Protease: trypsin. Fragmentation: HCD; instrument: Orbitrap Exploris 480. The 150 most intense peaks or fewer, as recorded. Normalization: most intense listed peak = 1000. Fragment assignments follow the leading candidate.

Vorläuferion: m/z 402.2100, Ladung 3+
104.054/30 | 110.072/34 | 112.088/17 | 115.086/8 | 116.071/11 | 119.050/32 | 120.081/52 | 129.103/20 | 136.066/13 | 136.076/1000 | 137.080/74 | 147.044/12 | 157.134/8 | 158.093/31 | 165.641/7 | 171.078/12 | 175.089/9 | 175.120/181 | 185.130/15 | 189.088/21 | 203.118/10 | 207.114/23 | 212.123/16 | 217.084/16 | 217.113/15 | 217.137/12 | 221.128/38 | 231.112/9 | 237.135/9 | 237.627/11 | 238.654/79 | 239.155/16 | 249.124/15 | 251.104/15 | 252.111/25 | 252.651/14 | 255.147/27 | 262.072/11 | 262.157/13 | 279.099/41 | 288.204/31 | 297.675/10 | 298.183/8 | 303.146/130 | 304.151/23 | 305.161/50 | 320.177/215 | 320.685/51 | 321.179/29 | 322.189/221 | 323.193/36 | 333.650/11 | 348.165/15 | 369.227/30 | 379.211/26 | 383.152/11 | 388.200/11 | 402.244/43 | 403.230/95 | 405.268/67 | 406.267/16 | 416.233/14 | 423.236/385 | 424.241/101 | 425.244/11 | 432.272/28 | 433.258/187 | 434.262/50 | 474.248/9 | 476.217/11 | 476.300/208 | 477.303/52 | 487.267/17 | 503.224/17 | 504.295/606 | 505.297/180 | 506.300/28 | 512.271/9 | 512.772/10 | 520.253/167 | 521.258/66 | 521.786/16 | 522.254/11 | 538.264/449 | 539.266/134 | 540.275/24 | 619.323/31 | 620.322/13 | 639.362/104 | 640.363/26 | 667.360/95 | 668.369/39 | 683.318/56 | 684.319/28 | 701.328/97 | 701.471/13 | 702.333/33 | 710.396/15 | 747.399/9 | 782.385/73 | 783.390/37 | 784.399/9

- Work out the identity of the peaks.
  112.09 (imm(R-17)) | 120.08 (imm(F)) | 136.08 (imm(Y)) | 137.08 (imm(Y)+i) | 157.13 (internal LA-28) | 158.09 (y1-17) | 175.12 (y1) | 185.13 (internal LA) | 189.09 (internal DT-28) | 203.12 (y3-18^2) | 212.12 (y3^2) | 217.08 (internal DT) | 221.13 (internal TF-28) | 231.11 (internal TF-18) | 249.12 (internal TF) | 251.10 (internal YD-28) | 252.65 (b4^2) | 279.10 (internal YD) | 303.15 (b2-17) | 304.15 (b2-17+i) | 305.16 (y2-17) | 320.18 (b2) | 321.18 (b2+i) | 322.19 (y2) | 323.19 (y2+i) | 416.23 (b3-17) | 423.24 (y3) | 424.24 (y3+i) | 425.24 (y3+2i) | 433.26 (b3) | 434.26 (b3+i) | 476.30 (a4) | 477.30 (a4+i) | 487.27 (b4-17) | 504.30 (b4) | 505.30 (b4+i) | 506.30 (b4+2i) | 512.27 (y8-18^2) | 512.77 (y8-18^2+i) | 520.25 (y4-18) | 521.26 (y4-18+i) | 538.26 (y4) | 539.27 (y4+i) | 639.36 (a5) | 640.36 (a5+i) | 667.36 (b5) | 668.37 (b5+i) | 683.32 (y5-18) | 684.32 (y5-18+i) | 701.33 (y5) | 702.33 (y5+i) | 782.39 (b6) | 783.39 (b6+i) | 784.40 (b6+2i)

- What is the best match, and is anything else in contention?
  YRLAYDTFR
Confidence: 99%

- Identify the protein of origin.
  Dissimilatory-type sulfite reductase subunit beta (dsrB, A0A6N7IRC3, Desulfofundulus thermobenzoicus), residues 365 to 373 (other genes whose proteins hold it: 1).

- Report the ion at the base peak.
  mz=136.076; ion=imm(Y); description=the immonium ion of tyrosine

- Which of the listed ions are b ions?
  b2, b3, b4, b5 and b6.

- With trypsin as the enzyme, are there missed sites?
  Missed cleavages: 1; C-terminal to R2.